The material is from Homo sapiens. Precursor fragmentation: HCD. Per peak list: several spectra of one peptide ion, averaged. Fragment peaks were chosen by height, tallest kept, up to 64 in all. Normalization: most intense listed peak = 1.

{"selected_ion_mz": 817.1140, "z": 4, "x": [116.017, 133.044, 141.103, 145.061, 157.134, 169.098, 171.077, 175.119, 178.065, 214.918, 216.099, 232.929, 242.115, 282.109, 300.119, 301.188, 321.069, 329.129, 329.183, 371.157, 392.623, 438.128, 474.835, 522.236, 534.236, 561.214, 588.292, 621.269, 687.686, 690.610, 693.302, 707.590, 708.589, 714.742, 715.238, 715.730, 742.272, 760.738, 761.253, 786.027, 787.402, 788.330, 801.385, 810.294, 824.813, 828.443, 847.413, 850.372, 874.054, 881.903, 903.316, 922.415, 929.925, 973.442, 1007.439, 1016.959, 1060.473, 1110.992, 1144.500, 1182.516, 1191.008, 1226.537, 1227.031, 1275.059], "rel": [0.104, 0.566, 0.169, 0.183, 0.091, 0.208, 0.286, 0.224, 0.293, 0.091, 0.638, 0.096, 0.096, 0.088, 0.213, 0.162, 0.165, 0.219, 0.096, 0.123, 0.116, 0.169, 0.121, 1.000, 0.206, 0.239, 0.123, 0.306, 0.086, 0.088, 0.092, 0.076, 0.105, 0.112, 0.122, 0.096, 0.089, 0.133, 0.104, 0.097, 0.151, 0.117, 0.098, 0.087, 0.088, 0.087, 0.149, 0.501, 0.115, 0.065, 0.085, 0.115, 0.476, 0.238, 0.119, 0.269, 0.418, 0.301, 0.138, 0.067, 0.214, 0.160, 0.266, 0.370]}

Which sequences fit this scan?
SGAIESTAPAC[+57.0215]TSSSPC[+57.0215]SLKEHC[+57.0215]SAC[+57.0215]GPLSR
Confidence: 0.99

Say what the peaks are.
133.044 [imm(C(cam))], 145.061 [b2], 175.119 [y1], 216.099 [b3], 301.188 [a4], 329.129 [PAC[+57.0215] internal], 329.183 [b4], 801.385 [y14(2+)], 847.413 [y8], 850.372 [y23(3+)], 874.054 [y24(3+)], 929.925 [y16(2+)], 973.442 [y17(2+)], 1007.439 [y9], 1016.959 [y18(2+)], 1060.473 [y19(2+)], 1110.992 [y20(2+)], 1144.500 [y10], 1191.008 [y21(2+)], 1226.537 [y22(2+)], 1227.031 [y22(2+) M+1], 1275.059 [y23(2+)]